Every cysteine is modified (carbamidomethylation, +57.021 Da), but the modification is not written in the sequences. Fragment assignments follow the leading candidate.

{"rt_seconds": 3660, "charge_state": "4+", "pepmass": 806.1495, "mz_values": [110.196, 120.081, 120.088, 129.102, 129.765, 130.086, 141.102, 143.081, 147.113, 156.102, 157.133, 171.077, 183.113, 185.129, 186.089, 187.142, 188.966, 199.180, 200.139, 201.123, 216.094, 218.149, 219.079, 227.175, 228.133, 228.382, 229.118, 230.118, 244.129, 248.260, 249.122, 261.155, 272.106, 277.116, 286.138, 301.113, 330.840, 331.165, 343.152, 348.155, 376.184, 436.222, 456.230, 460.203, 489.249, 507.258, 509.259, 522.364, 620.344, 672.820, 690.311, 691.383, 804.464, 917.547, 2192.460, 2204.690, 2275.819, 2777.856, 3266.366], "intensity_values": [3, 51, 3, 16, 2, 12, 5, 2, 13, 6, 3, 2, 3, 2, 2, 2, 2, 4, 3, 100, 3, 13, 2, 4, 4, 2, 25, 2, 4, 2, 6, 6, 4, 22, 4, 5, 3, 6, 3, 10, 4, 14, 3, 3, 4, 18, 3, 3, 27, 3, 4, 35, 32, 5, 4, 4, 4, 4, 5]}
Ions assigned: 147.113 -> y1, 218.149 -> y2, 436.222 -> y4, 507.258 -> y5, 620.344 -> y6, 691.383 -> y7, 804.464 -> y8, 917.547 -> y9, 229.118 -> b2, 376.184 -> b3, 690.311 -> b6, 129.102 -> y1-18, 130.086 -> y1-17, 200.139 -> y2-18, 489.249 -> y5-18, 201.123 -> a2, 157.133 -> internal LA-28, 185.129 -> internal LA, 186.089 -> internal AN, 199.180 -> internal LL-28, 219.079 -> internal SM, 227.175 -> internal LL, 228.133 -> internal QV, 249.122 -> internal FE-28, 277.116 -> internal FE, 301.113 -> internal AND, 348.155 -> internal FEA, 120.081 -> Imm-F
Candidate: DIFEANDLFENTNHTQVQSTLLALASMAK (confidence 90%)
Formula: C140H221N37O48S; Calculated mass: 3220.5710 Da; Error: -0.7 ppm; Explained intensity: 81%; Bonds covered: 11 of 28; Protein: Calponin-1 (CNN1, P51911); Measured neutral mass: 3220.569 Da; Order taken from the database: D1-I2, E4-N6, D7-T20, S26-M27

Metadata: The sample was obtained from Homo sapiens. The method of fragmentation was HCD.